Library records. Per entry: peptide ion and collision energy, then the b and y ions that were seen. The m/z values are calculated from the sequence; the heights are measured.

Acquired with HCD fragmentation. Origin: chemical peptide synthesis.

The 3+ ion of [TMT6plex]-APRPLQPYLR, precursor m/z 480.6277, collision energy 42
* pic 175.119 intensité 10000 = y1
* pic 274.663 intensité 500 = y4(2+)
* pic 277.684 intensité 2500 = b3(2+)
* pic 288.203 intensité 1300 = y2
* pic 301.207 intensité 7900 = b1
* pic 382.753 intensité 2700 = b5(2+)
* pic 446.782 intensité 7202 = b6(2+)
* pic 451.266 intensité 1300 = y3
* pic 495.308 intensité 3000 = b7(2+)
* pic 548.319 intensité 7798 = y4
* pic 570.338 intensité 1200 = y9(2+)
* pic 576.840 intensité 2000 = b8(2+)
* pic 676.378 intensité 1500 = y5
* pic 789.462 intensité 1200 = y6
* pic 886.515 intensité 4800 = y7

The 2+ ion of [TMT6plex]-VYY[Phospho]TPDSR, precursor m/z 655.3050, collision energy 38
* pic 175.119 intensité 1100 = y1
* pic 262.151 intensité 10000 = y2
* pic 329.239 intensité 1899 = b1
* pic 377.178 intensité 100 = y3
* pic 474.231 intensité 400 = y4
* pic 492.302 intensité 1000 = b2
* pic 575.278 intensité 100 = y5
* pic 735.332 intensité 700 = b3
* pic 836.379 intensité 800 = b4
* pic 981.371 intensité 500 = y7
* pic 1048.459 intensité 1400 = b6
* pic 1135.491 intensité 200 = b7

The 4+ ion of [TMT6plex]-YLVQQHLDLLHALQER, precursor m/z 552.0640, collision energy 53
* pic 175.119 intensité 3701 = y1
* pic 377.204 intensité 200 = y6(2+)
* pic 393.234 intensité 10000 = b1
* pic 432.220 intensité 1000 = y3
* pic 499.785 intensité 600 = b6(2+)
* pic 506.318 intensité 9702 = b2
* pic 545.304 intensité 2000 = y4
* pic 556.327 intensité 200 = b7(2+)
* pic 605.386 intensité 4700 = b3
* pic 613.840 intensité 1200 = b8(2+)
* pic 616.341 intensité 3101 = y5
* pic 733.445 intensité 2900 = b4
* pic 753.400 intensité 1100 = y6
* pic 861.503 intensité 2200 = b5
* pic 866.484 intensité 200 = y7
* pic 979.568 intensité 200 = y8

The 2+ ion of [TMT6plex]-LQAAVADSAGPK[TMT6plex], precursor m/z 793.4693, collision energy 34
* pic 343.254 intensité 8799 = b1
* pic 376.276 intensité 1801 = y1
* pic 471.313 intensité 7598 = b2
* pic 473.328 intensité 7402 = y2
* pic 530.350 intensité 6499 = y3
* pic 542.350 intensité 6299 = b3
* pic 601.387 intensité 2500 = y4
* pic 613.387 intensité 7900 = b4
* pic 688.419 intensité 10000 = y5
* pic 712.456 intensité 4700 = b5
* pic 783.493 intensité 2300 = b6
* pic 803.446 intensité 2700 = y6
* pic 874.483 intensité 3999 = y7
* pic 898.520 intensité 4800 = b7
* pic 973.552 intensité 1600 = y8
* pic 985.552 intensité 1100 = b8
* pic 1044.589 intensité 1500 = y9
* pic 1056.589 intensité 1100 = b9
* pic 1113.610 intensité 900 = b10
* pic 1115.626 intensité 2300 = y10
* pic 1243.684 intensité 500 = y11

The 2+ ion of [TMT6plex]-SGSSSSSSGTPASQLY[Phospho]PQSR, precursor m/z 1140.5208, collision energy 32
* pic 175.119 intensité 2800 = y1
* pic 262.151 intensité 1000 = y2
* pic 317.202 intensité 1400 = b1
* pic 374.224 intensité 1300 = b2
* pic 487.262 intensité 10000 = y4
* pic 548.288 intensité 2000 = b4
* pic 722.352 intensité 1000 = b6
* pic 730.292 intensité 2600 = y5
* pic 809.384 intensité 1700 = b7
* pic 843.376 intensité 1600 = y6
* pic 896.416 intensité 1600 = b8
* pic 953.437 intensité 2400 = b9
* pic 971.435 intensité 1100 = y7
* pic 1054.485 intensité 7100 = b10
* pic 1058.467 intensité 2600 = y8
* pic 1222.575 intensité 1899 = b12
* pic 1226.557 intensité 6899 = y10
* pic 1384.626 intensité 1100 = y12
* pic 1437.666 intensité 1500 = b14
* pic 1550.750 intensité 1500 = b15
* pic 1793.779 intensité 2700 = b16

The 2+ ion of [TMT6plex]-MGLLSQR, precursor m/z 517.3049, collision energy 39
* pic 175.119 intensité 7998 = y1
* pic 303.178 intensité 600 = y2
* pic 361.211 intensité 2300 = b1
* pic 390.210 intensité 800 = y3
* pic 418.232 intensité 2800 = b2
* pic 531.316 intensité 10000 = b3
* pic 644.400 intensité 6802 = b4
* pic 673.399 intensité 4299 = y6
* pic 731.432 intensité 3401 = b5

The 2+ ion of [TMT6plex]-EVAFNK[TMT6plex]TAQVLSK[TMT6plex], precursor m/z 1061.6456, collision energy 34
* pic 359.213 intensité 4800 = b1
* pic 376.276 intensité 10000 = y1
* pic 458.281 intensité 3401 = b2
* pic 463.308 intensité 5098 = y2
* pic 529.318 intensité 3101 = b3
* pic 576.392 intensité 2200 = y3
* pic 676.387 intensité 2600 = b4
* pic 724.419 intensité 4099 = b9(2+)
* pic 773.953 intensité 1801 = b10(2+)
* pic 790.430 intensité 2200 = b5
* pic 803.519 intensité 1801 = y5
* pic 833.009 intensité 1899 = y11(2+)
* pic 874.556 intensité 1400 = y6
* pic 975.604 intensité 3101 = y7
* pic 1147.688 intensité 2100 = b6
* pic 1248.735 intensité 1400 = b7
* pic 1319.772 intensité 1200 = b8
* pic 1447.831 intensité 4099 = b9
* pic 1546.899 intensité 2700 = b10
* pic 1665.010 intensité 1500 = y11

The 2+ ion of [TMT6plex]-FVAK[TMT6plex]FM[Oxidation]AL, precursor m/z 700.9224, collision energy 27
* pic 350.174 intensité 300 = y3
* pic 377.239 intensité 4800 = b1
* pic 452.805 intensité 3501 = b4(2+)
* pic 476.307 intensité 3999 = b2
* pic 526.339 intensité 3701 = b5(2+)
* pic 547.344 intensité 1801 = b3
* pic 599.857 intensité 7900 = b6(2+)
* pic 635.375 intensité 10000 = b7(2+)
* pic 854.501 intensité 900 = y5
* pic 925.538 intensité 2100 = y6
* pic 1024.606 intensité 1801 = y7

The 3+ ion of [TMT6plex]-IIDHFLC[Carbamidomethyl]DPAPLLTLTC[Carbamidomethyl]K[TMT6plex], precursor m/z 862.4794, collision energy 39
* pic 343.254 intensité 1000 = b1
* pic 354.716 intensité 7402 = b4(2+)
* pic 376.276 intensité 4299 = y1
* pic 428.250 intensité 4800 = b5(2+)
* pic 456.338 intensité 900 = b2
* pic 484.792 intensité 1700 = b6(2+)
* pic 536.306 intensité 3899 = y2
* pic 564.807 intensité 900 = b7(2+)
* pic 571.365 intensité 6401 = b3
* pic 622.321 intensité 10000 = b8(2+)
* pic 637.354 intensité 5698 = y3
* pic 670.847 intensité 1100 = b9(2+)
* pic 706.366 intensité 2900 = b10(2+)
* pic 708.424 intensité 5801 = b4
* pic 750.438 intensité 3000 = y4
* pic 754.892 intensité 400 = b11(2+)
* pic 851.486 intensité 5098 = y5
* pic 855.493 intensité 2500 = b5
* pic 964.570 intensité 2300 = y6
* pic 968.577 intensité 1500 = b6
* pic 1128.607 intensité 500 = b7
* pic 1174.707 intensité 2700 = y8
* pic 1243.634 intensité 2200 = b8
* pic 1342.797 intensité 1000 = y10
* pic 1411.724 intensité 500 = b10